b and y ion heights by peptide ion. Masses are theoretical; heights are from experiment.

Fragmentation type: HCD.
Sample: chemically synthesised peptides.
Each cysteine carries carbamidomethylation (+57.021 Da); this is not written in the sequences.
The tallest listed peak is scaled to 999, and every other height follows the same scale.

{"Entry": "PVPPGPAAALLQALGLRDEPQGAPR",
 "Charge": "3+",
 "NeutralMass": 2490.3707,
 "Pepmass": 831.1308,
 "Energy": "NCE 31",
 "mzs": [175.119, 197.128, 272.172, 294.181, 598.313, 625.342, 654.855, 690.373, 754.384, 754.402, 810.944, 867.487, 869.411, 903.005, 938.524, 974.042, 1022.569, 1051.079, 1099.606, 1148.132],
 "intensities": [92, 595, 54, 131, 61, 314, 32, 64, 319, 319, 174, 210, 31, 261, 217, 84, 242, 447, 999, 775],
 "label": ["y1+", "b2+", "y2+", "b3+", "y11++", "y6+", "y12++", "y13++", "y7+", "y14++", "y15++", "y16++", "y8+", "y17++", "y18++", "y19++", "y20++", "y21++", "y22++", "y23++"]}

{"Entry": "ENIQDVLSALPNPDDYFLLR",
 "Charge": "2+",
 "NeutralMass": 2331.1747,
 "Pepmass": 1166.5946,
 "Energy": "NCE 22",
 "mzs": [175.119, 244.093, 288.203, 357.177, 401.287, 485.235, 548.355, 600.262, 699.331, 711.419, 812.415, 826.446, 899.447, 970.484, 1038.526, 1083.568, 1152.568, 1249.621, 1362.705, 1433.742, 1520.774, 1633.858],
 "intensities": [86, 26, 49, 51, 44, 21, 16, 57, 126, 26, 122, 48, 23, 134, 121, 190, 27, 999, 222, 99, 150, 97],
 "label": ["y1+", "b2+", "y2+", "b3+", "y3+", "b4+", "y4+", "b5+", "b6+", "y5+", "b7+", "y6+", "b8+", "b9+", "y8+", "b10+", "y9+", "y10+", "y11+", "y12+", "y13+", "y14+"]}

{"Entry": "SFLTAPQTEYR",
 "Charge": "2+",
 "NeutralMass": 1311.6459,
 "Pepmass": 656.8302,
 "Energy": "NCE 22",
 "mzs": [175.119, 235.108, 338.182, 348.192, 397.196, 432.714, 449.239, 467.225, 483.238, 520.277, 539.780, 568.273, 613.314, 617.329, 696.331, 745.388, 793.384, 864.421, 965.469, 975.478, 1078.553, 1138.542],
 "intensities": [15, 374, 37, 212, 83, 45, 153, 15, 23, 178, 270, 21, 12, 3, 12, 6, 999, 265, 381, 6, 104, 2],
 "label": ["y1+", "b2+", "y2+", "b3+", "y6++", "y7++", "b4+", "y3+", "y8++", "b5+", "y9++", "y4+", "y10++", "b6+", "y5+", "b7+", "y6+", "y7+", "y8+", "b9+", "y9+", "b10+"]}

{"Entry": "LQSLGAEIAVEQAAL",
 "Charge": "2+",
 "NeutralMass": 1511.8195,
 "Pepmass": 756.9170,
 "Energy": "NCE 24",
 "mzs": [132.102, 203.139, 242.150, 274.176, 329.182, 402.235, 442.266, 531.277, 570.325, 630.346, 699.367, 701.383, 812.451, 814.467, 883.488, 943.509, 982.557, 1071.568, 1111.599, 1239.658, 1310.695, 1381.732],
 "intensities": [296, 678, 681, 242, 259, 331, 337, 669, 536, 282, 583, 425, 823, 178, 649, 90, 999, 51, 392, 307, 246, 61],
 "label": ["y1+", "y2+", "b2+", "y3+", "b3+", "y4+", "b4+", "y5+", "b6+", "y6+", "b7+", "y7+", "b8+", "y8+", "b9+", "y9+", "b10+", "y11+", "b11+", "b12+", "b13+", "b14+"]}

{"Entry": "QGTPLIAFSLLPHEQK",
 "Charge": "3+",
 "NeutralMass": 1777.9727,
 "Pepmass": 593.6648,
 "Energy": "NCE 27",
 "mzs": [147.113, 186.087, 271.140, 275.171, 287.135, 319.666, 376.208, 404.214, 432.751, 476.267, 497.272, 541.273, 549.801, 585.319, 610.356, 638.326, 641.861, 681.393, 698.403, 746.930, 751.410, 752.912, 797.454, 816.941, 825.964, 828.461, 864.494, 915.493, 951.526, 1028.578, 1098.594, 1169.631, 1282.715],
 "intensities": [37, 75, 10, 55, 118, 176, 47, 44, 33, 86, 82, 66, 159, 336, 63, 999, 252, 76, 73, 317, 233, 4, 49, 13, 28, 8, 101, 23, 190, 13, 100, 68, 22],
 "label": ["y1+", "b2+", "y4++", "y2+", "b3+", "y5++", "y6++", "y3+", "y7++", "y8++", "b5+", "y4+", "y9++", "y10++", "b6+", "y5+", "y11++", "b7+", "y12++", "y13++", "y6+", "b14++", "y14++", "b15++", "y15++", "b8+", "y7+", "b9+", "y8+", "b10+", "y9+", "y10+", "y11+"]}

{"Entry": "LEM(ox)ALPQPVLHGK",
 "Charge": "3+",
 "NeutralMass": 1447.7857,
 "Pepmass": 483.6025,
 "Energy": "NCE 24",
 "mzs": [147.113, 204.134, 243.134, 325.703, 341.193, 390.169, 438.259, 454.277, 461.206, 494.801, 530.319, 553.346, 574.291, 603.837, 650.398, 668.358, 671.343, 778.457, 799.402, 875.510, 988.594, 995.523, 1059.631],
 "intensities": [6, 17, 90, 251, 60, 61, 204, 87, 217, 32, 16, 52, 509, 107, 999, 34, 96, 7, 50, 139, 7, 3, 3],
 "label": ["y1+", "y2+", "b2+", "y6++", "y3+", "b3+", "y8++", "y4+", "b4+", "y9++", "y10++", "y5+", "b5+", "y11++", "y6+", "y12++", "b6+", "y7+", "b7+", "y8+", "y9+", "b9+", "y10+"]}

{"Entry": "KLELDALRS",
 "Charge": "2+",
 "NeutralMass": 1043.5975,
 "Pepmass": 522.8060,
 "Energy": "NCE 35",
 "mzs": [106.050, 242.186, 262.151, 371.229, 375.235, 446.272, 458.759, 470.285, 484.313, 561.299, 599.340, 670.377, 674.383, 783.461, 803.426, 916.510],
 "intensities": [44, 142, 33, 89, 40, 402, 5, 47, 33, 285, 39, 19, 414, 10, 999, 662],
 "label": ["y1+", "b2+", "y2+", "b3+", "y3+", "y4+", "y8++", "b8++", "b4+", "y5+", "b5+", "b6+", "y6+", "b7+", "y7+", "y8+"]}

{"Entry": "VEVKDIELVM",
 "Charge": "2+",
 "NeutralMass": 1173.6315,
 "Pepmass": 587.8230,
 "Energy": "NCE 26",
 "mzs": [150.058, 229.118, 249.127, 328.187, 362.211, 407.221, 456.282, 463.763, 491.253, 513.297, 571.309, 684.393, 813.435, 847.459, 926.519, 946.528, 1025.588, 1075.570],
 "intensities": [326, 95, 257, 17, 12, 56, 11, 265, 8, 62, 20, 42, 277, 22, 999, 77, 278, 11],
 "label": ["y1+", "b2+", "y2+", "b3+", "y3+", "b7++", "b4+", "b8++", "y4+", "b9++", "b5+", "b6+", "b7+", "y7+", "b8+", "y8+", "b9+", "y9+"]}